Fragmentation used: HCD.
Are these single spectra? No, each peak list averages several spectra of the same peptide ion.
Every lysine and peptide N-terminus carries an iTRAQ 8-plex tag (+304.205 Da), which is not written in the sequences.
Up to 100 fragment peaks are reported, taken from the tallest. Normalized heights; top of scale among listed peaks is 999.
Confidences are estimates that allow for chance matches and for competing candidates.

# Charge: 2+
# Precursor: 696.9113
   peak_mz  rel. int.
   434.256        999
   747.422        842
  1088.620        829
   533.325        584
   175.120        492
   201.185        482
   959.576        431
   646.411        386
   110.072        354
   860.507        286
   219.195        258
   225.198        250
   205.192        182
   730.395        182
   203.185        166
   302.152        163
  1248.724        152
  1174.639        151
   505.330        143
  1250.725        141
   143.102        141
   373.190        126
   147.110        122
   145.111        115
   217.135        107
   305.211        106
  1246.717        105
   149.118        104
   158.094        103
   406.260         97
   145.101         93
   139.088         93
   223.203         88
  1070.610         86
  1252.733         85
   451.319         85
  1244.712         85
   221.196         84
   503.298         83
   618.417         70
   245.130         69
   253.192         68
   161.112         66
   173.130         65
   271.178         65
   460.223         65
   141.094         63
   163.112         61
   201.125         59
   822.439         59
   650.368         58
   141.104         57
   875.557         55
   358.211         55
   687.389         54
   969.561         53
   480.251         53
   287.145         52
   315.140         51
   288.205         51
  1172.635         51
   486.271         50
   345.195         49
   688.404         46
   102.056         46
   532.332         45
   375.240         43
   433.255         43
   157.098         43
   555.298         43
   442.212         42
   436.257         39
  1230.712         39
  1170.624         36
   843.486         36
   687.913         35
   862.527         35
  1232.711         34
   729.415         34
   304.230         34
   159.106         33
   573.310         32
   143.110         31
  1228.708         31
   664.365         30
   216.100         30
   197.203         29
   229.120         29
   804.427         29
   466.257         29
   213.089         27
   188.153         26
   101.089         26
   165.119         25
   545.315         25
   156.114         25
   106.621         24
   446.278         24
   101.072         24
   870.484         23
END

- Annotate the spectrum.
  {"434.26": "b1+", "747.42": "y7+", "533.33": "b2+", "175.12": "y1+", "959.58": "y9+", "646.41": "b3+", "860.51": "y8+", "730.40": "y7-NH3+", "302.15": "PFG internal", "505.33": "a2+", "373.19": "PFGA internal", "217.14": "PF-CO internal", "305.21": "tag ion", "158.09": "y1-NH3+", "406.26": "a1+", "503.30": "y5+", "618.42": "a3+", "245.13": "PF internal", "173.13": "SL-CO internal", "271.18": "y2-NH3+", "460.22": "PFGAS internal", "201.13": "SL internal", "650.37": "y6+", "358.21": "y3-NH3+", "288.21": "y2+", "486.27": "y5-NH3+", "688.40": "parent-NH3++", "102.06": "immonium E", "375.24": "y3+", "843.49": "y8-NH3+", "687.91": "parent-H2O++", "729.42": "y7-H2O+", "573.31": "PFGASL internal", "216.10": "GAS internal", "446.28": "y4+"}

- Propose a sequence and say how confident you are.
  EVIPFGASLR
Conf.: confident, 99%

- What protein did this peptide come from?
  2-oxoglutarate dehydrogenase E1 component (sucA, P0AFG3), residues 891 to 900.

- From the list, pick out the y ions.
  y1, y2, y3, y4, y5, y6, y7, y8 and y9.

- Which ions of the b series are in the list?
  b1, b2 and b3.